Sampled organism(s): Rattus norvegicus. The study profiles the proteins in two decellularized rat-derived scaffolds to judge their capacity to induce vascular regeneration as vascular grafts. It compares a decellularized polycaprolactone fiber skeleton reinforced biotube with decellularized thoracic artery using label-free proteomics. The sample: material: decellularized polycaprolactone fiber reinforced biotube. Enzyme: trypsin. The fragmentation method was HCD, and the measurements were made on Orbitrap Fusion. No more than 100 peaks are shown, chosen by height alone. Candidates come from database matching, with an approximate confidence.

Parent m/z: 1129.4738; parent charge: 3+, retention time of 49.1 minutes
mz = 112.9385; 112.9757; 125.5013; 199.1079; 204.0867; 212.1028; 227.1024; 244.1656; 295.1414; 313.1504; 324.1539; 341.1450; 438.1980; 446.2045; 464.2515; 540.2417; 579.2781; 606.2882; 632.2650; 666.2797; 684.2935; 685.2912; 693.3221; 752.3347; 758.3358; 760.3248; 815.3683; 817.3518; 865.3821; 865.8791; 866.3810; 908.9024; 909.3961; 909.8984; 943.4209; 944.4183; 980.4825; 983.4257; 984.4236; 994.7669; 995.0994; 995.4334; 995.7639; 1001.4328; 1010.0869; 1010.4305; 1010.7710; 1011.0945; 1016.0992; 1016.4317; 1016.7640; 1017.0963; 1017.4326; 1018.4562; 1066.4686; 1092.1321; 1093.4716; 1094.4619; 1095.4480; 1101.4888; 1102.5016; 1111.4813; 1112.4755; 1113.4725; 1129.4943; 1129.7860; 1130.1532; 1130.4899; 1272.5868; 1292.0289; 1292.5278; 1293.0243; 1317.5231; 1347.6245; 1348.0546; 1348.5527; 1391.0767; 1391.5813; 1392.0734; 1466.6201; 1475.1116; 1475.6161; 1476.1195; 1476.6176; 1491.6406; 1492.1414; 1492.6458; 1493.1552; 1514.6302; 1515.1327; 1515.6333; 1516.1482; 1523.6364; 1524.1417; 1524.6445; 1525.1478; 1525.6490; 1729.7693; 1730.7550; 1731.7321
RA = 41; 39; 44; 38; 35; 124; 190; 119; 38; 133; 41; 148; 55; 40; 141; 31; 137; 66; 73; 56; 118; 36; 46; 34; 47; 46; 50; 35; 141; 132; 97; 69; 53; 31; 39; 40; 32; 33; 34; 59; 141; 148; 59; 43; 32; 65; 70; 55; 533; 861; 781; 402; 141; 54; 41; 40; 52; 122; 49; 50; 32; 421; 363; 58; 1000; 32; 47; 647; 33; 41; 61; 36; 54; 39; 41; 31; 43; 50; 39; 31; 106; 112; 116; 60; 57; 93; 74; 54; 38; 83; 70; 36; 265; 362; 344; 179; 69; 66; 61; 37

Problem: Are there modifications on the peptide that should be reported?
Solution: Yes, the peptide is modified: oxidation on M11, carbamidomethylation on C21, carbamidomethylation on C24 and deamidation on N27.

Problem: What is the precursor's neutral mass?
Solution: Computed: 3385.400 Da. Method: (m/z − 1.00728) × 3.

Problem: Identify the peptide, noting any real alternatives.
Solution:
1. GGPEPPASGEM[+15.9949]DDNSLSPEAC[+57.0215]YEC[+57.0215]KIN[+0.9840]GYPK - very strong, 98%

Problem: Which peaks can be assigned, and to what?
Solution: [(1524.1417, "y27++ M+1"), (1524.6445, "y27++ M+2"), (1523.6364, "y27++"), (1525.1478, "y27++ M+3"), (341.1450, "b4"), (464.2515, "y4"), (865.3821, "y14++"), (579.2781, "y5"), (313.1504, "a4"), (865.8791, "y14++ M+1"), (212.1028, "b3"), (244.1656, "y2"), (1476.1195, "y26++ M+2"), (1475.6161, "y26++ M+1"), (1475.1116, "y26++"), (866.3810, "y14++ M+2"), (1492.1414, "y27-CH4SO++ M+1"), (1515.1327, "y27-NH3++"), (1492.6458, "y27-CH4SO++ M+2"), (1515.6333, "y27-NH3++ M+1"), (908.9024, "y15++"), (606.2882, "b7"), (1729.7693, "y14"), (1476.6176, "y26++ M+3"), (1491.6406, "y27-CH4SO++"), (438.1980, "b5"), (1493.1552, "y27-CH4SO++ M+3"), (909.3961, "y15++ M+1"), (1391.5813, "y24++ M+1"), (693.3221, "b8"), (1391.0767, "y24++"), (1348.0546, "b25++"), (324.1539, "int(PEP)"), (1392.0734, "y24++ M+2"), (1514.6302, "y27-H2O++"), (752.3347, "y12++"), (1272.5868, "y10"), (980.4825, "y8"), (1348.5527, "b25++ M+1"), (909.8984, "y15++ M+2"), (1466.6201, "y26-NH3++")]

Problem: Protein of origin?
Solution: Fibrillin-1 (Fbn1, A6HPX0), residues 2696 to 2726.

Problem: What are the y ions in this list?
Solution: y2, y4, y5, y8, y10, y12, y14, y15, y24, y26 and y27.